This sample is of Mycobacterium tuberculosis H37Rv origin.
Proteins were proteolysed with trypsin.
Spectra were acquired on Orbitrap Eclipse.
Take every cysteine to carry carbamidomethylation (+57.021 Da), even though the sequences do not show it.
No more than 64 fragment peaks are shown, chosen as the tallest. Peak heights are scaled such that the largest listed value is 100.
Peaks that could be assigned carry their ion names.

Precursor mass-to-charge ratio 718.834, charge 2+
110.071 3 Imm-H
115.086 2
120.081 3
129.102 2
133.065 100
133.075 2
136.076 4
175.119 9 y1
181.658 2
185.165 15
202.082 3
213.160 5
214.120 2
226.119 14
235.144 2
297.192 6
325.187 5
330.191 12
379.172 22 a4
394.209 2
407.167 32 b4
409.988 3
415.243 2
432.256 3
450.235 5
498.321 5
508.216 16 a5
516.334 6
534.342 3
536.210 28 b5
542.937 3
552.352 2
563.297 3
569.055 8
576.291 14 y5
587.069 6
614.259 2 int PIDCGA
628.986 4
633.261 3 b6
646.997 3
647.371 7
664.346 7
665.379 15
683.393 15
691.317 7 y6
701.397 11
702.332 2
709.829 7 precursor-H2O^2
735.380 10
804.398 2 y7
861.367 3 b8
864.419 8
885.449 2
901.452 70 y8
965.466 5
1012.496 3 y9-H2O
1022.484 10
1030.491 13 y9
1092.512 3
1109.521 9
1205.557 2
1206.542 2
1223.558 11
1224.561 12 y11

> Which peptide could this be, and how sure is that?
  [Gln->pyro-Glu]-QTGHEPIDCGALR - high, 99%
Likely co-fragmented peptide: LVNSGTEATMSAVR (2+), giving b2 213.160, y4 432.256, y5 563.297, y6 664.346, y7 735.380, y8 864.419, y9 965.466, y10 1022.484, y11 1109.521, y12 1223.558